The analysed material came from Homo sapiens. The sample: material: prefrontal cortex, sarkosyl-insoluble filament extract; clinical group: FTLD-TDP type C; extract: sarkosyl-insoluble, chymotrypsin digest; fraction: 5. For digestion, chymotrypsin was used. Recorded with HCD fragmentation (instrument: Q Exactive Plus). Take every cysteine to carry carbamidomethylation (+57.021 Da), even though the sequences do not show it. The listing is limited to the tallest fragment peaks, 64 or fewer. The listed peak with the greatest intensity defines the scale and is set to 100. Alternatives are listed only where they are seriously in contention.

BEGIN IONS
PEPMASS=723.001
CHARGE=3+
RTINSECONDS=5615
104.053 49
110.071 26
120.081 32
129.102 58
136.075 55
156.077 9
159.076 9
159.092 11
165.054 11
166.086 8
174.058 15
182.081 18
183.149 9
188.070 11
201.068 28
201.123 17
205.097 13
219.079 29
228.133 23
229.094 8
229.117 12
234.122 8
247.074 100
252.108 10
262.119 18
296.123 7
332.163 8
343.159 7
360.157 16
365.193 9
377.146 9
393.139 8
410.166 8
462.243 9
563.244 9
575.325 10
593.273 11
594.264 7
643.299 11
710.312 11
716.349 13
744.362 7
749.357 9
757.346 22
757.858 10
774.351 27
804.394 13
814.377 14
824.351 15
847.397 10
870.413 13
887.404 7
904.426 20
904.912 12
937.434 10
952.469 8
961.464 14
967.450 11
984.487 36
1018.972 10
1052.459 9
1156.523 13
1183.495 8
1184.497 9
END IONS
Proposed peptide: MDINFDFKGDPIGGHINNY (0.99)
Chemical formula: C97H139N25O30S; Matched intensity: 63%; From protein: Unconventional myosin-Id (MYO1D, O94832); Observed mass: 2165.981 Da
What each peak is: 104.05: imm. M | 110.07: imm. H | 120.08: imm. F | 136.08: imm. Y | 182.08: y1 | 201.12: int DI-CO | 219.08: a2 | 228.13: int IN | 229.09: int NN | 229.12: int DI | 234.12: int NF-CO | 247.07: b2 | 252.11: int GGH | 262.12: int NF | 296.12: y2 | 332.16: a3 | 343.16: int DIN | 360.16: b3 | 365.19: int HIN | 377.15: int NFD | 393.14: y3-NH3 | 410.17: y3 | 462.24: int PIGGH | 575.33: int PIGGHI | 716.35: y13++ | 774.35: y7 | 847.40: y15++ | 870.41: y8-NH3 | 904.43: y16++ | 967.45: y9-NH3 | 984.49: y9 | 1156.52: y11 | 1183.50: b10 | 1184.50: b10 isotope